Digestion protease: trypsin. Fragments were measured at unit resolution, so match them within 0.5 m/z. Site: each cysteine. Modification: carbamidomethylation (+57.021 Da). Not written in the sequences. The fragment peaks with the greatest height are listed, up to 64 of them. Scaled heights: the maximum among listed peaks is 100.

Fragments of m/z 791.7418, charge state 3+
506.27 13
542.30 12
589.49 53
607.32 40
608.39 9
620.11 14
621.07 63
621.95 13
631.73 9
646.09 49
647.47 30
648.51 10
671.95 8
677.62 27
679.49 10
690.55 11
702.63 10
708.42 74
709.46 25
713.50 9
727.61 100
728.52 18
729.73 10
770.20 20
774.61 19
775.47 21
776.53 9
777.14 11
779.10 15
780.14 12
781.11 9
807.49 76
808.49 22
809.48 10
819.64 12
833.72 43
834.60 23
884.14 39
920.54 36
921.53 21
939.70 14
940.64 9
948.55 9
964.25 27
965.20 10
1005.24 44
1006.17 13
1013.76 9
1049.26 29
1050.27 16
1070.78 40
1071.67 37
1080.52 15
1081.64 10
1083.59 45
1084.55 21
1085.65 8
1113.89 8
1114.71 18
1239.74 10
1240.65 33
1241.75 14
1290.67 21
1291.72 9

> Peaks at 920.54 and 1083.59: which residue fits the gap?
A gap of 163.05 fits tyrosine (Y), residue mass 163.06.

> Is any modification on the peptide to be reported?
No, none to report.

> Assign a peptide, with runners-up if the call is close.
LYAVCTDKEPIYIVTELMSK (very high, 99%)

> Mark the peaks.
542.30 y9++
589.49 b10++
607.32 y5 or b5
646.09 b11++
647.47 y11++
708.42 y6
709.46 y6 iso1
727.61 b12++
807.49 y7
808.49 y7 iso1
833.72 y14++ or b14++
884.14 y15++ or b15++
920.54 y8
921.53 y8 iso1
948.55 b16++
964.25 y16++
1005.24 b17++
1013.76 y17++
1049.26 y18++
1070.78 b18++
1080.52 b9
1081.64 b9 iso1
1083.59 y9
1084.55 y9 iso1
1290.67 b11
1291.72 b11 iso1